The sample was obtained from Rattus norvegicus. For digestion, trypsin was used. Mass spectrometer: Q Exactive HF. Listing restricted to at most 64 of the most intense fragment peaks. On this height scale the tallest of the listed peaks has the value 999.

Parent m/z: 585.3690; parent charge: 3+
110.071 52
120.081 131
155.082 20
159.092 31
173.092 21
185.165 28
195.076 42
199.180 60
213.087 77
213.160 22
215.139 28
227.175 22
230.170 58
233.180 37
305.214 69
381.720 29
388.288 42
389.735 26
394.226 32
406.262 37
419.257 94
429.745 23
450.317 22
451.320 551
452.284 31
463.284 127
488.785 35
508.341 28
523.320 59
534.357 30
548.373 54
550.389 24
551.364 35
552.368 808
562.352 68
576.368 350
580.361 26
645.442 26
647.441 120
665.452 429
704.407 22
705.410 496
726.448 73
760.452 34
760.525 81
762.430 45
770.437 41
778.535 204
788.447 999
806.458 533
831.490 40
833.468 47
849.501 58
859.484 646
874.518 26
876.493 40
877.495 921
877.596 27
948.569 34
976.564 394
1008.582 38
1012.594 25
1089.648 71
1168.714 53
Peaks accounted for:
y1 +K[TMTpro]	451.320
y2 +T	552.368
y3 +L	665.452
y4 +L	778.535
b1 +[TMTpro]-T	406.262
b2 +G	463.284
b3 +L	576.368
b4 +E	705.410
b5 +T	806.458
b6 +A	877.495
b7 +V	976.564
b8 +L	1089.648
y2-H2O	534.357
y3-H2O	647.441
y4-H2O	760.525
b5-H2O	788.447
b6-H2O	859.484
a3	548.373
a6	849.501
a7	948.569
int(TA-H2O)	155.082
int(TA)	173.092
int(VL-CO)	185.165
int(LL-CO)	199.180
int(VL)	213.160
int(LT)	215.139
int(LL)	227.175
intact tag	305.214
Suggested sequence: [TMTpro]-TGLETAVLLTK[TMTpro] - 0.99
Formula: C67[13C]14H142N14[15N]4O23
Calculated monoisotopic mass: 1753.0846 Da
Intensity explained: 82%
Bond coverage: 10 of 10
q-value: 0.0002
Protein's organism: Rattus norvegicus